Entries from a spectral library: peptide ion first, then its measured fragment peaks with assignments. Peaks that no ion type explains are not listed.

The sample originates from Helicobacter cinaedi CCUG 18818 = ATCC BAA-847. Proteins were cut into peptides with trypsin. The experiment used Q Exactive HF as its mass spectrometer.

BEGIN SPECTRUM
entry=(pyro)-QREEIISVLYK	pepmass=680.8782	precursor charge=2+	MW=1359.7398
1051.579 | 100% b9,
938.495 | 92% b8,
310.176 | 66% y2,
136.076 | 65% immonium Y,
147.113 | 56% y1,
129.102 | 48% y1-H2O,
839.424 | 44% b7,
910.499 | 39% a8,
1023.582 | 38% a9,
821.418 | 35% b7-H2O,
130.086 | 32% y1-NH3,
1214.637 | 27% b10,
411.211 | 24% b7-H2O^2+,
639.309 | 21% b5,
423.261 | 21% y3,
101.071 | 20% immonium Q,
1186.653 | 20% a10,
752.394 | 18% b6,
420.215 | 11% b7^2+,
526.226 | 10% b4,
292.166 | 8% y2-H2O,
609.364 | 8% y5,
509.202 | 8% b4-NH3,
268.141 | 7% b2,
460.745 | 7% b8-H2O^2+,
102.055 | 6% immonium E,
622.281 | 5% b5-NH3
END SPECTRUM
ID confidence: 0.99

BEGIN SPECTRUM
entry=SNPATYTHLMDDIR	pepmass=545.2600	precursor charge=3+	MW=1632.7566
288.203 | 100% y2,
762.381 | 27% y6,
649.297 | 25% y5,
899.441 | 21% y7,
202.082 | 20% b2,
1000.487 | 17% y8,
175.119 | 16% y1,
141.102 | 16% int. PA-CO,
110.072 | 15% immonium H,
169.097 | 13% int. PA,
185.056 | 12% b2-NH3,
403.230 | 10% y3,
270.144 | 10% int. PAT,
668.325 | 9% y11^2+,
450.224 | 8% y7^2+,
632.803 | 8% y10^2+,
237.123 | 8% int. TY-CO,
136.076 | 7% immonium Y,
1163.552 | 7% y9,
671.314 | 6% int. PATYTH,
500.748 | 6% y8^2+,
239.113 | 6% int. TH,
518.256 | 6% y4,
174.087 | 6% a2,
716.849 | 5% y12^2+,
582.277 | 5% y9^2+,
252.134 | 4% int. PAT-H2O,
1264.599 | 4% y10,
251.149 | 4% int. HL,
282.108 | 4% b3-NH3,
265.117 | 4% int. TY,
478.235 | 3% y12^3+,
659.317 | 3% y11-H2O^2+,
158.092 | 3% y1-NH3,
271.176 | 3% y2-NH3,
352.200 | 3% int. THL
END SPECTRUM
ID confidence: 0.99

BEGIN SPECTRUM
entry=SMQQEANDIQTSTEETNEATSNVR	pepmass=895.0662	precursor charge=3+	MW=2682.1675
647.350 | 100% y6,
1120.519 | 74% y10,
991.479 | 71% y9,
576.313 | 70% y5,
890.435 | 66% y8,
776.391 | 56% y7,
475.263 | 56% y4,
1249.557 | 41% y11,
101.071 | 35% immonium Q,
191.084 | 34% a2,
175.118 | 31% y1,
347.137 | 27% b3,
1103.498 | 27% y10-NH3,
604.237 | 26% b5,
1437.628 | 26% y13,
257.125 | 24% int. QQ,
274.186 | 24% y2,
388.229 | 21% y3,
904.348 | 20% b8,
1350.596 | 20% y12,
1538.674 | 19% y14,
1232.531 | 17% y11-NH3,
1017.424 | 17% b9,
219.079 | 15% b2,
586.228 | 14% b5-H2O,
675.265 | 13% b6,
213.086 | 13% int. TE-H2O,
475.196 | 12% b4,
1231.540 | 12% y11-H2O,
329.144 | 11% int. QEA,
758.373 | 11% y7-H2O,
873.395 | 11% y8-NH3,
242.149 | 11% int. IQ,
231.096 | 9% int. TE,
386.163 | 9% int. QQE
END SPECTRUM
ID confidence: 0.99

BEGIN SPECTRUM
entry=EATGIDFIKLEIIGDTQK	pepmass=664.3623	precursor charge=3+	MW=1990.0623
548.267 | 100% y5,
129.102 | 81% y1-H2O,
661.351 | 65% y6,
1016.562 | 61% y9,
173.092 | 56% a2,
774.434 | 43% y7,
903.480 | 42% y8,
1144.660 | 36% y10,
341.145 | 34% b4-H2O,
263.102 | 31% int. DF,
183.076 | 29% b2-H2O,
201.087 | 27% b2,
286.139 | 23% int. GID,
284.124 | 22% b3-H2O,
235.107 | 22% int. DF-CO,
572.831 | 21% y10^2+,
760.418 | 20% y13^2+,
143.118 | 19% int. GI-CO,
387.186 | 19% int. TGID,
120.081 | 19% immonium F,
569.257 | 18% b6-H2O,
258.144 | 17% y2-NH3,
716.326 | 16% b7-H2O,
102.055 | 15% a1,
242.187 | 15% int. IK,
454.229 | 15% b5-H2O,
147.112 | 14% y1,
491.241 | 11% y4,
159.076 | 11% int. TG,
433.208 | 11% int. GIDF,
845.482 | 11% y15^2+,
257.160 | 11% y2-H2O,
1199.630 | 11% b11-H2O,
243.134 | 10% int. LE,
484.315 | 10% int. IKLE,
130.086 | 10% y1-NH3,
230.114 | 10% int. TQ,
275.172 | 10% y2,
1257.729 | 9% y11,
885.466 | 9% y8-H2O,
171.113 | 8% int. GI,
530.254 | 8% y5-H2O
END SPECTRUM
ID confidence: 0.99

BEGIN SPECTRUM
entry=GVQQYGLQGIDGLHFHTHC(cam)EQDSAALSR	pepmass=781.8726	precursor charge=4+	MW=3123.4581
129.102 | 100% a2,
1126.031 | 73% y20^2+,
1040.970 | 65% y18^2+,
983.464 | 57% y17^2+,
101.071 | 54% immonium Q,
604.345 | 52% y6,
1181.540 | 47% y21-NH3^2+,
136.076 | 47% immonium Y,
257.123 | 45% int. QQ,
898.406 | 44% y15^2+,
847.440 | 39% y8,
157.097 | 38% b2,
976.470 | 37% y9,
1136.504 | 36% y10,
110.072 | 33% immonium H,
285.156 | 29% b3,
143.118 | 28% int. GL-CO,
829.870 | 26% y14^2+,
850.407 | 25% y23^3+,
239.114 | 22% int. HT,
1117.009 | 20% y20-H2O^2+,
299.173 | 20% int. GLQ,
175.119 | 19% y1,
1097.496 | 19% y19^2+,
751.019 | 19% y20^3+,
1375.614 | 19% b25^2+,
171.112 | 19% int. GL,
1273.564 | 18% y11,
974.947 | 18% y17-NH3^2+,
687.804 | 17% y12^2+,
719.375 | 16% y7,
1374.608 | 16% y12,
517.317 | 14% y5,
904.751 | 14% y24^3+,
954.930 | 14% y16^2+,
576.279 | 14% b5,
889.387 | 13% y15-H2O^2+
END SPECTRUM
ID confidence: 0.99